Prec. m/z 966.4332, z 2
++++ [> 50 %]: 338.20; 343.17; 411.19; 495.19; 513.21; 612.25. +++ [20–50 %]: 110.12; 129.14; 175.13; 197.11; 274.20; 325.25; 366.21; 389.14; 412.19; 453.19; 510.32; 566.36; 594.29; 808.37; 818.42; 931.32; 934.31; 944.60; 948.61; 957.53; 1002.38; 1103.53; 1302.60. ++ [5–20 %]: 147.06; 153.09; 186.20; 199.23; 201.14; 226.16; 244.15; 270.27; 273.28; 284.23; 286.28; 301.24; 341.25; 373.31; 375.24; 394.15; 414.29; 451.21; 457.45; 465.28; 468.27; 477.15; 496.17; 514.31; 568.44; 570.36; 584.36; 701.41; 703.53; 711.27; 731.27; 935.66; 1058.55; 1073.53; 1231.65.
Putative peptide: [+42.0106]-AGDGSTVAQTALSYDDYR
Posterior probability: 0.75
Could also be: none
Matched peaks: {"b2-H2O": 153.09, "y1": 175.13, "y2": 338.20, "b4": 343.17, "y3": 453.19, "b6-H2O": 513.21, "b6-H2O M+1": 514.31, "b7-H2O": 612.25, "b8 or y12++": 701.41, "y5": 731.27, "y6": 818.42, "y7": 931.32, "parent-H2O++": 957.53, "y8": 1002.38, "y9": 1103.53, "y10": 1231.65, "y11": 1302.60}

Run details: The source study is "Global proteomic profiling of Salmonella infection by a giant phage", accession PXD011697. Taxonomy: Salmonella phage SPN3US. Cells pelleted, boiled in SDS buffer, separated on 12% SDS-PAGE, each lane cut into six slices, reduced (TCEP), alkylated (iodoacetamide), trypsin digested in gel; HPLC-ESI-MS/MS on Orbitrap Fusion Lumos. The sample: material: cells; medium: M9CA medium with glucose. The protein sample was treated with trypsin for digestion. Instrument = Orbitrap Fusion Lumos. The fragment scans are low resolution (about ±0.5 m/z).